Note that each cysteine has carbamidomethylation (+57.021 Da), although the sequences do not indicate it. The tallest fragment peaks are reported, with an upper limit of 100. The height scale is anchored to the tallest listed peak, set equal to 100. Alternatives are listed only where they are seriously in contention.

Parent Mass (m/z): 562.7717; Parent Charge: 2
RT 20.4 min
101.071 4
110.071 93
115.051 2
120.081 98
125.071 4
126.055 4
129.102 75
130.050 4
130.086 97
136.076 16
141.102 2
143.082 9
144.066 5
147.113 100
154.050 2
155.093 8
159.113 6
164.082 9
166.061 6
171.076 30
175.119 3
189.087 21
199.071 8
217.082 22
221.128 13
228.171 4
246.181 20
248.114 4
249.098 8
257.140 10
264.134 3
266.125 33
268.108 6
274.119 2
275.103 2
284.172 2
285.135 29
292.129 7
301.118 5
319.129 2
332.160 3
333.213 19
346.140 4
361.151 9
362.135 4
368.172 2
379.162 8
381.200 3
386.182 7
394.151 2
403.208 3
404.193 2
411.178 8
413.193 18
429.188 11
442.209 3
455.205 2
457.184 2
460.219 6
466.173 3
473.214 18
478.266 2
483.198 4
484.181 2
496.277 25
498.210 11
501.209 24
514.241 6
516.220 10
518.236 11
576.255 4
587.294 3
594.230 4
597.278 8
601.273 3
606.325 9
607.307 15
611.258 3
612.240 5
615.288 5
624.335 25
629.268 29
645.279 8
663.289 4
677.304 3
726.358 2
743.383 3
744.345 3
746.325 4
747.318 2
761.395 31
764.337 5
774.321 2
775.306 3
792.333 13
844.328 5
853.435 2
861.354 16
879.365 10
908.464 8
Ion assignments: y1+ +K at 147.113, y2+ +V at 246.181, y3+ +S at 333.213, y4+ +Y at 496.277, y5+ +Q at 624.335, y6+ +H at 761.395, y6++ at 381.200, y7+ +F at 908.464, b2+ +N(+0.98)T at 217.082, b4+ +FH at 501.209, b5+ +Q at 629.268, b6+ +Y at 792.333, b7+ +S at 879.365, y1-H2O+ at 129.102, y1-NH3+ at 130.086, y2-H2O+ at 228.171, y4-H2O+ at 478.266, y5-H2O+ at 606.325, y5-NH3+ at 607.307, y6-H2O+ at 743.383, b2-H2O+ at 199.071, b3-H2O+ at 346.140, b4-H2O+ at 483.198, b4-NH3+ at 484.181, b5-H2O+ at 611.258, b5-NH3+ at 612.240, b6-H2O+ at 774.321, b6-NH3+ at 775.306, b7-H2O+ at 861.354, a2+ at 189.087, a4+ at 473.214, a5+ at 601.273, a6+ at 764.337, int. FH-CO at 257.140, int. QY-CO at 264.134, int. HQ at 266.125, int. FH at 285.135, int. QY at 292.129, int. QYS-H2O at 361.151, int. TFH-H2O at 368.172, int. QYS at 379.162, int. TFH at 386.182, int. FHQ at 413.193, int. HQY at 429.188, int. TFHQ at 514.241, int. HQYS at 516.220, int. FHQY at 576.255, Q immonium at 101.071, H immonium at 110.071, F immonium at 120.081, Y immonium at 136.076
Matches:
  N(+0.98)TFHQYSVK [high]
Modified residues: deamidation on N1
Cleavages seen: 7 of 8
Neutral mass: 1123.529 Da
Residues the ladder does not order: N1-T2

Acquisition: Sample source (organism): Homo sapiens. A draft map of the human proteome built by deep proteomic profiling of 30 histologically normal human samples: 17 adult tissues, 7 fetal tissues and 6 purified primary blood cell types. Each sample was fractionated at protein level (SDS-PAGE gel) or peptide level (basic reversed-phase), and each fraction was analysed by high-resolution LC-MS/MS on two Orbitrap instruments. Experimental condition: clinical group: histologically normal; time: adult; material: monocytes; extract: basic reversed-phase peptide fractionation; method: basic reversed-phase fractionation, LTQ Orbitrap Velos; fraction: 20. The fragmentation method was HCD.